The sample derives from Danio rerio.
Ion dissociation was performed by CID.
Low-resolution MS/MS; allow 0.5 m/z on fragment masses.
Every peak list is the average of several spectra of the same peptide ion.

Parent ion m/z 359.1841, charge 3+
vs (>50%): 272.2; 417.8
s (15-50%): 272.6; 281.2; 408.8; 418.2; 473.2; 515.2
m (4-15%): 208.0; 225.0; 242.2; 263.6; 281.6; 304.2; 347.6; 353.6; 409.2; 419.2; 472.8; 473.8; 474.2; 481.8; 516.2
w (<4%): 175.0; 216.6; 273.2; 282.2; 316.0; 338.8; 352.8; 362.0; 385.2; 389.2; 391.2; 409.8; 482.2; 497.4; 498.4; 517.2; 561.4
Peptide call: LQGTDEKER
Probability correct: 0.99
Monoisotopic mass: 1074.5306 Da | Cleavages seen: 6 of 8
Peak labels: y1 (175.0), y2 (304.2), y4 (561.4), y4²⁺ (281.2), y5²⁺ (338.8), y7²⁺ (417.8), y8²⁺ (481.8), b2 (242.2), b5 (515.2), y7-H2O²⁺ (408.8), y8-H2O²⁺ (472.8), precursor-H2O³⁺ (353.6), b5+i (516.2)